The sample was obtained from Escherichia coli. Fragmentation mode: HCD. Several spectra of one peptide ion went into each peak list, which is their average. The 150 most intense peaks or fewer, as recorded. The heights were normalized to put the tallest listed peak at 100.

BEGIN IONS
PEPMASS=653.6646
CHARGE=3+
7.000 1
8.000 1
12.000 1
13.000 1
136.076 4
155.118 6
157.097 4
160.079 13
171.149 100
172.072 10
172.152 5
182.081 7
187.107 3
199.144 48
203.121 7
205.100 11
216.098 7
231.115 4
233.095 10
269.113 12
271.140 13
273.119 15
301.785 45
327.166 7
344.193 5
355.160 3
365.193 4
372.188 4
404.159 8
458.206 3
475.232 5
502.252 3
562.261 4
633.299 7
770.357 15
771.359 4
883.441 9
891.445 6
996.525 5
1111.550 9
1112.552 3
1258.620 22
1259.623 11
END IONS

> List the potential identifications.
VVMTNGVFDILHAGHVSY
Match confidence: 0.99

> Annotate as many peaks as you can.
136.076 = imm. Y; 157.097 = internal GV; 171.149 = a2; 172.072 = internal NG; 172.152 = a2 13C; 182.081 = y1; 187.107 = internal VS; 199.144 = b2; 203.121 = internal VM-CO; 205.100 = internal MT-CO; 216.098 = internal TN; 231.115 = internal VM; 233.095 = internal MT; 269.113 = y2; 271.140 = internal NGV; 273.119 = internal TNG; 365.193 = internal AGHV; 372.188 = internal TNGV; 404.159 = internal MTNG; 562.261 = y5; 633.299 = y6; 770.357 = y7; 771.359 = y7 13C; 883.441 = y8; 996.525 = y9; 1111.550 = y10; 1112.552 = y10 13C; 1258.620 = y11; 1259.623 = y11 13C

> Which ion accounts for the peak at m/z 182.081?
m/z 182.081 = y1; the last residue (Y), charge 1+.

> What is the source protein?
Bifunctional protein HldE (hldE, P76658), residues 342 to 359.

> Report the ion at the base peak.
The ion a2 accounts for m/z 171.149: the first 2 residues (VV), charge 1+, minus CO.

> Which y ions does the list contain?
y1, y2, y5, y6, y7, y8, y9, y10 and y11.